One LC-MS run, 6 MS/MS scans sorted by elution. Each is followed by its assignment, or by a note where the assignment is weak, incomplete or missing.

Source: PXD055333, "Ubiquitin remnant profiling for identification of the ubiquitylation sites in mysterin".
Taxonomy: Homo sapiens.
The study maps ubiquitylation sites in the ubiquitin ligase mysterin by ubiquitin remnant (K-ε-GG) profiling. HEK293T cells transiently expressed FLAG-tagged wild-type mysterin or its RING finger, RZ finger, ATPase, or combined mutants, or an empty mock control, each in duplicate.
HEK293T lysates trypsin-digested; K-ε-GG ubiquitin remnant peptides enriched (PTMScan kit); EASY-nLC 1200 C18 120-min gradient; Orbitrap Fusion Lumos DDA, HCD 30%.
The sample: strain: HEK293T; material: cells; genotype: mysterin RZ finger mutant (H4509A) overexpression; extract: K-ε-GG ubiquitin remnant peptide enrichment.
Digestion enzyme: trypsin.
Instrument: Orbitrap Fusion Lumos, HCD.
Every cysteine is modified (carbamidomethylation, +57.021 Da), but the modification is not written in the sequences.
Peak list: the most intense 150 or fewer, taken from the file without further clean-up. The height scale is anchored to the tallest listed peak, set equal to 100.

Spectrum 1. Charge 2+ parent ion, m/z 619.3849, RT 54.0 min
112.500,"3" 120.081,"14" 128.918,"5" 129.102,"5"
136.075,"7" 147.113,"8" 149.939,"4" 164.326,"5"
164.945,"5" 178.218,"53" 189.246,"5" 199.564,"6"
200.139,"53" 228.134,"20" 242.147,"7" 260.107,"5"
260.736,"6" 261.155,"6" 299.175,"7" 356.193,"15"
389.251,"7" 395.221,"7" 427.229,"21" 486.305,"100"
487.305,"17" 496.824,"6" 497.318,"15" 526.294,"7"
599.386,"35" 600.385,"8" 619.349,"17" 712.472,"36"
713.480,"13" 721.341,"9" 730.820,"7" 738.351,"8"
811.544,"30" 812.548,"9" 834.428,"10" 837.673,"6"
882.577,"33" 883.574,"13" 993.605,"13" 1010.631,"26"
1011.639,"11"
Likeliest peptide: NIQAVLLPK(gg)K
Confidence: 0.98
Fragment annotation:
y1-H2O: 129.102
y1: 147.113
a2: 200.139
b2: 228.134
b3: 356.193
y2: 389.251
b4: 427.229
y3: 486.305
y3 M+1: 487.305
b5: 526.294
y4: 599.386
y4 M+1: 600.385
y5: 712.472
y5 M+1: 713.480
y6: 811.544
y6 M+1: 812.548
y7: 882.577
y7 M+1: 883.574
y8-NH3: 993.605
y8: 1010.631
y8 M+1: 1011.639

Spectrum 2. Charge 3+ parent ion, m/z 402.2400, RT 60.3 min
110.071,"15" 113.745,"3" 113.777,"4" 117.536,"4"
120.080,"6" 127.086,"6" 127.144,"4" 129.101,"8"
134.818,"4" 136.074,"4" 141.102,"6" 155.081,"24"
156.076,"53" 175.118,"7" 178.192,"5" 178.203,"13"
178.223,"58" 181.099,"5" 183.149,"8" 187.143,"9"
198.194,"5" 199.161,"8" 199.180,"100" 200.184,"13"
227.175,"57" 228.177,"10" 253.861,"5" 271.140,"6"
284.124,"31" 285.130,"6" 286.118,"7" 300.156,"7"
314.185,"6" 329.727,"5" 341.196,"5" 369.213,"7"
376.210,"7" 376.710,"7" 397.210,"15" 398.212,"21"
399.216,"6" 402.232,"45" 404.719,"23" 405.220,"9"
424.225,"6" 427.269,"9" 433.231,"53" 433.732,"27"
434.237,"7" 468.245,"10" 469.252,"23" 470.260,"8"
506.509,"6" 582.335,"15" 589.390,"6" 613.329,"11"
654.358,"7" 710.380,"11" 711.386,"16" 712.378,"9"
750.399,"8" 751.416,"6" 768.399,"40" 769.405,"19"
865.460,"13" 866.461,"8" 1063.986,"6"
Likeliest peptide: LLLPGELAK(gg)H
Confidence: 0.99
Fragment annotation:
immonium H: 110.071
int PG-CO: 127.086
int PG: 155.081
y1: 156.076
a2: 199.180
a2 M+1: 200.184
b2: 227.175
b2 M+1: 228.177
int PGE: 284.124
int PGE M+1: 285.130
int GEL: 300.156
int LPGE: 397.210
y2: 398.212
y2 M+1: 399.216
y7-H2O++: 424.225
int LAK(gg): 427.269
y7++: 433.231
y7++ M+1: 433.732
y7++ M+2: 434.237
int PGELA: 468.245
y3: 469.252
y3 M+1: 470.260
y4: 582.335
int PGELAK(gg): 710.380
y6: 768.399
y6 M+1: 769.405
y7: 865.460
y7 M+1: 866.461

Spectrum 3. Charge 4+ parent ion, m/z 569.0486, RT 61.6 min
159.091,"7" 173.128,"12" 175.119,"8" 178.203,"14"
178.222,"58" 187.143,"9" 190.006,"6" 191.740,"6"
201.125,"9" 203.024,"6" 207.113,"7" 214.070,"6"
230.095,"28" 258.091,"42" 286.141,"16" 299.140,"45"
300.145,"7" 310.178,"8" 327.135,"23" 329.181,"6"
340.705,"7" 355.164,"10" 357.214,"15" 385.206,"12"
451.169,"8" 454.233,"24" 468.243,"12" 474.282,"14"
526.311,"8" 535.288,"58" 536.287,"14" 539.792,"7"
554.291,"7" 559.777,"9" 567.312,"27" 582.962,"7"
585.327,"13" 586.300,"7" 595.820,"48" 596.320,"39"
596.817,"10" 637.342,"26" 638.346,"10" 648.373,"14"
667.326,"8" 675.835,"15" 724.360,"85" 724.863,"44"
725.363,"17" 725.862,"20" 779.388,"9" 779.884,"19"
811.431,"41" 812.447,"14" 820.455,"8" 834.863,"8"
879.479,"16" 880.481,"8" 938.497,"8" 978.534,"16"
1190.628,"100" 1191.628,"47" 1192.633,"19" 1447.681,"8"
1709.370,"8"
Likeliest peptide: LGDVISIQPCPDVK(gg)YGK(gg)R
Confidence: 0.90
Fragment annotation:
int IS-CO: 173.128
y1: 175.119
int IS: 201.125
int PC-CO: 230.095
int PC: 258.091
b3: 286.141
int SIQ: 329.181
a4: 357.214
b4: 385.206
y3: 474.282
int PDVK(gg): 554.291
b6-H2O: 567.312
b6: 585.327
y8++: 595.820
y8++ M+1: 596.320
y8++ M+2: 596.817
y4: 637.342
y4 M+1: 638.346
y9-NH3++: 667.326
y9++: 675.835
y10++: 724.360
y10++ M+1: 724.863
y10++ M+2: 725.363
y10++ M+3: 725.862
y11-H2O++: 779.388
y11-NH3++: 779.884
y5: 879.479
y5 M+1: 880.481
y8: 1190.628
y8 M+1: 1191.628
y8 M+2: 1192.633

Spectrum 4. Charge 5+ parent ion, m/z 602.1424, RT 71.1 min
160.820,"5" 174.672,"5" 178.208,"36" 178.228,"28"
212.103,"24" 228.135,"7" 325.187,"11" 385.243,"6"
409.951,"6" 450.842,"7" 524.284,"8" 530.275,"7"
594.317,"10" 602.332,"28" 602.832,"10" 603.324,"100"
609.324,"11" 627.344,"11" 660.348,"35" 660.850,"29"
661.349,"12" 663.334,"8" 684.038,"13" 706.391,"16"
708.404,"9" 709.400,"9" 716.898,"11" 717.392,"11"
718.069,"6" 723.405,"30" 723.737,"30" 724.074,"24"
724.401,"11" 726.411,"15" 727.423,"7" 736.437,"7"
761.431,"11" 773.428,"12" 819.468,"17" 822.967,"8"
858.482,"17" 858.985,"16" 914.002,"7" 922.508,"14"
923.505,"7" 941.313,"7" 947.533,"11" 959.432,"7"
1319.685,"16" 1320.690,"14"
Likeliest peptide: VTIAQGGVLPNIQAVLLPK(gg)K(gg)TESHHK
Confidence: 0.20
Other contenders: VTIAQGGVLPNIQAVLLPK(gg)KTESHHK(gg) (0.10); VTIAQGGVLPNIQAVLLPKK(gg)TESHHK(gg) (0.05); anything else (0.65)
Fragment annotation (first sequence):
int PN: 212.103
int NI: 228.135
int LPN: 325.187
b4: 385.243
int PNIQA: 524.284
b7-H2O: 609.324
b7: 627.344
y9++: 660.348
y9++ M+1: 660.850
y9++ M+2: 661.349
b8-H2O: 708.404
y10++: 716.898
y17+++: 723.405
y17+++ M+1: 723.737
y17+++ M+2: 724.074
b8: 726.411
y11++: 773.428
y12++: 822.967
y13++: 858.482
y13++ M+1: 858.985
y14-NH3++: 914.002
y14++: 922.508
y9: 1319.685
y9 M+1: 1320.690

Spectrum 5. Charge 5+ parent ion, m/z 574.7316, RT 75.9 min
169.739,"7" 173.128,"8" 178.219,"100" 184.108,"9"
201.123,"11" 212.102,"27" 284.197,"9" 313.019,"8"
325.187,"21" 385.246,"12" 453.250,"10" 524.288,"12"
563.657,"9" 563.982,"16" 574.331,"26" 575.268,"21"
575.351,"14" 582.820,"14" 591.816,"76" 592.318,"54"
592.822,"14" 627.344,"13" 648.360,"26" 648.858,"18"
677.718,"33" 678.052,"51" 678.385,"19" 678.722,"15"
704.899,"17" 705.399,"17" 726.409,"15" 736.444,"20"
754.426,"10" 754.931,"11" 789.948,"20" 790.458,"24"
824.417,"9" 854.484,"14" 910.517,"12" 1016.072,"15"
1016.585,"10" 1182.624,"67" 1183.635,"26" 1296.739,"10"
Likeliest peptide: VTIAQGGVLPNIQAVLLPK(gg)K(gg)TESHK
Confidence: 0.30
Other contenders: anything else (0.70)
Fragment annotation:
a2: 173.128
int PN-CO: 184.108
b2: 201.123
int PN: 212.102
int AVL: 284.197
int LPN: 325.187
b4: 385.246
y8-H2O++: 582.820
y8++: 591.816
y8++ M+1: 592.318
y8++ M+2: 592.822
b7: 627.344
y9++: 648.360
y9++ M+1: 648.858
y16+++: 677.718
y16+++ M+1: 678.052
y16+++ M+2: 678.385
y16+++ M+3: 678.722
y10++: 704.899
y10++ M+1: 705.399
b8: 726.409
y11++: 754.426
y11++ M+1: 754.931
y12++: 789.948
y14++: 910.517
y16++: 1016.072
y8: 1182.624
y8 M+1: 1183.635

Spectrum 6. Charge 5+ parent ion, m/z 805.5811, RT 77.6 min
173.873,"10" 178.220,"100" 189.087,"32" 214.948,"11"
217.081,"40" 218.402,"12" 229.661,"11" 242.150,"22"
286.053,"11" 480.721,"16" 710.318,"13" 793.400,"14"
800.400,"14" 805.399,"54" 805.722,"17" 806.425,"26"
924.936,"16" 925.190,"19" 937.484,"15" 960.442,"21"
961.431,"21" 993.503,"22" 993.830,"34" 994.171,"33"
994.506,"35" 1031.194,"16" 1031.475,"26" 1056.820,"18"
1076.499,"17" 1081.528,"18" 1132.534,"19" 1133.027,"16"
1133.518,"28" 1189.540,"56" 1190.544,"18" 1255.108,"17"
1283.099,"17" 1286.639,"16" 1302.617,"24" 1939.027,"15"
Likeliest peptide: SEIEYYAMLAK(gg)TGVHHYSGNNIELGTACGK(gg)YYR
Confidence: 0.25
Other contenders: anything else (0.75)
Fragment annotation:
a2: 189.087
b2: 217.081
y6++: 480.721
y5: 800.400
y6: 960.442
y7: 1031.475
y26+++: 1056.820
y8: 1132.534
y9: 1189.540
y9 M+1: 1190.544
y10: 1302.617